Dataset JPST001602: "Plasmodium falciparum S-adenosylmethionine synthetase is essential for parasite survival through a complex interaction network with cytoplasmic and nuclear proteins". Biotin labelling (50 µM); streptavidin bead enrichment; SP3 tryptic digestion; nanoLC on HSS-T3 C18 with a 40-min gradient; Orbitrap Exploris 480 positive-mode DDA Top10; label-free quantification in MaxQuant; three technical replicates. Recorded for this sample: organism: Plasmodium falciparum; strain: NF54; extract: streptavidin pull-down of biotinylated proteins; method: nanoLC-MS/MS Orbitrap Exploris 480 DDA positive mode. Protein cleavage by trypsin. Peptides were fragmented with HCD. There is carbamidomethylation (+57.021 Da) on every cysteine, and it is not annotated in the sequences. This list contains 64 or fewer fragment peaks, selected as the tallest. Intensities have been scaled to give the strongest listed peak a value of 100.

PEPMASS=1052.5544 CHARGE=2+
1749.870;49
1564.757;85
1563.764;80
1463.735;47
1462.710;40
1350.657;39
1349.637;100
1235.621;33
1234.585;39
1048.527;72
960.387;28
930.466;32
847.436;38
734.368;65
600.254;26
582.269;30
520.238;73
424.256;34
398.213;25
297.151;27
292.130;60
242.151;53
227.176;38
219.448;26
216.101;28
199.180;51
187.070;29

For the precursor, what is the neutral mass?
Taking the proton mass 1.00728 off the m/z and then multiplying by 2 gives 2103.094 Da.

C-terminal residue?
K = lysine.

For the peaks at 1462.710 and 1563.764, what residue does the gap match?
A residue mass of 101.048, that of threonine (T), matches the observed gap of 101.054.

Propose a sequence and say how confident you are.
- LLQSVTLDWSNLTLNSDGK, almost certain

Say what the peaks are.
a2 199.180, b2 227.176, int. LQ 242.151, b4-H2O 424.256, y5 520.238, y7 734.368, y17-H2O^2 930.466, y10 1048.527, y12 1349.637, y13 1462.710, y14 1563.764, y14+i 1564.757, y16 1749.870